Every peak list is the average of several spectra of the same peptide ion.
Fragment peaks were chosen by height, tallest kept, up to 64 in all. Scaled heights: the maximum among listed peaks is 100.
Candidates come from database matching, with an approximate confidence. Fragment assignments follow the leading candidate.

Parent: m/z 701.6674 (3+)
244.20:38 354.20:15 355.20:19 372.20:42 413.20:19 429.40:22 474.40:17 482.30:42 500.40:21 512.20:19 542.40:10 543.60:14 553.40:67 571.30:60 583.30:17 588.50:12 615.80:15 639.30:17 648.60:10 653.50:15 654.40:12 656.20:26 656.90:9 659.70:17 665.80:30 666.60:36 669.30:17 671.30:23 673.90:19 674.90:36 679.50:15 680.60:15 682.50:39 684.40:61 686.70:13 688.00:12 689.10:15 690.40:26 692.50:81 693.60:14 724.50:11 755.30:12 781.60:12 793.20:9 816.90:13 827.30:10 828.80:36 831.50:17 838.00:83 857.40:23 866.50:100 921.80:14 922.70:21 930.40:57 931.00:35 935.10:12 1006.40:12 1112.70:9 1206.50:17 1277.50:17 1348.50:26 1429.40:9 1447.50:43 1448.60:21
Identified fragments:
244.20  y2
354.20  y3-H2O
355.20  y3-NH3
372.20  y3
429.40  y4
542.40  y5
639.30  b11²⁺ or y6-NH3
656.20  y6
665.80  b12-H2O²⁺
674.90  b12²⁺
724.50  b13²⁺
755.30  y7
781.60  b14²⁺
793.20  y15²⁺
828.80  b15-H2O²⁺
838.00  b15²⁺
857.40  b16-H2O²⁺
866.50  b16²⁺
930.40  b17²⁺
1006.40  b8
1206.50  b10
1277.50  b11
1348.50  b12
1447.50  b13
1448.60  b13 isotope
Rank 1: EEPYTQEEAEAAVNIGQPK
Match confidence: 0.99
Other possibilities: none
Modified residues: none
Elemental formula: C90H139N23O35
Calculated mass: 2101.9804 Da
Share of listed intensity explained: 45%
Bond coverage: 10 of 18
Residues whose order the peaks leave open: E1-Y4, T5-E8, A9-E10, P18-K19

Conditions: organism=Schizosaccharomyces pombe. Fragmentation by CID. MS2 resolution: low (0.5 m/z tolerance).